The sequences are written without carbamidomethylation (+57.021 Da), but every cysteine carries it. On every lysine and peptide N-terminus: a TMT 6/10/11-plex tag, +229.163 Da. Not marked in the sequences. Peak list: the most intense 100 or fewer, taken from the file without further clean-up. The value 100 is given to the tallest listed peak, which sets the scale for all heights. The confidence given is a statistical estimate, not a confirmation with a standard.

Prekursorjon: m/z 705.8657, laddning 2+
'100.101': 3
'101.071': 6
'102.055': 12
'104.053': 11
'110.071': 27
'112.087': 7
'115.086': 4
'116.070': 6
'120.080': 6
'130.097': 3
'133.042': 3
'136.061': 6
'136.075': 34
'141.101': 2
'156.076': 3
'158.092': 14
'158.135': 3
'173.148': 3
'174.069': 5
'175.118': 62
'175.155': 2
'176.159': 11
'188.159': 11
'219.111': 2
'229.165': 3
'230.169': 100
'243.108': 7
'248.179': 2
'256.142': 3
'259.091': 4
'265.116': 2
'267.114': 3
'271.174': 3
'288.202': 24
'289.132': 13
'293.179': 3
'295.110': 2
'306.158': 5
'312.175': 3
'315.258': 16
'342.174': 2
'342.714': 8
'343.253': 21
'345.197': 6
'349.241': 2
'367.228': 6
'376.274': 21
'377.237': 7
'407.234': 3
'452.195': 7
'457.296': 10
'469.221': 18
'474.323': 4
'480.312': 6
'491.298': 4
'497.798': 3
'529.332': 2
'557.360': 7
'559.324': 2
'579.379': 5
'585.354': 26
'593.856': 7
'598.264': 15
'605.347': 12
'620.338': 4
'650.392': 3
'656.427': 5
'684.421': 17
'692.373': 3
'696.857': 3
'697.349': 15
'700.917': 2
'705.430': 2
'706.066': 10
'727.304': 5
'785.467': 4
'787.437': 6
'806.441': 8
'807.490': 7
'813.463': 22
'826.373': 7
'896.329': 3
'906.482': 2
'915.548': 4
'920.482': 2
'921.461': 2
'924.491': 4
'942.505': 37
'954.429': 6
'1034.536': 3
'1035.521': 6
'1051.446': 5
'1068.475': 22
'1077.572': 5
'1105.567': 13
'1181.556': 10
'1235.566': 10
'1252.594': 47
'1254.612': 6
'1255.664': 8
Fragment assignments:
- cleaved tag, 230.169
- y1, 175.118
- b6, 942.505
- immonium Y, 136.075
- b3, 585.354
- b5, 813.463
- y8, 1068.475
- b1, 343.253
- y3, 469.221
- b4, 684.421
- a1, 315.258
- p-NH3 2+, 697.349
- y4, 598.264
- y1-NH3, 158.092
- y2-NH3, 289.132
- b7, 1105.567
- immonium E, 102.055
- immonium M, 104.053
- b2, 457.296
- y3-NH3, 452.195
- int(NQ), 243.108
- y6, 826.373
- immonium R-NH3, 112.087
- a3, 557.360
- y7, 954.429
- immonium Q, 101.071
- y2, 306.158
- a7, 1077.572
- y8-NH3, 1051.446
- y5, 727.304
- a4, 656.427
- a5, 785.467
- b6-H2O, 924.491
- int(EE), 259.091
- int(YM-CO), 267.114
- p-H2O 2+, 696.857
- int(YM), 295.110
- int(NQV), 342.174
Call: LNQVEEYMR (confident, 99%)
Mods: only the fixed ones
Elemental formula: C58[13C]4H100N15[15N]O19S
Theoretical neutral mass: 1409.7176 Da
Matched intensity: 59%
Bond coverage: 8 of 8
Precursor neutral mass: 1409.717 Da
Stretches of unproven order: none

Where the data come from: Source organism: Nematostella vectensis. Experimental condition: material: decellularized mesoglea (extracellular matrix). The proteins were cleaved with trypsin. MS used: Q Exactive.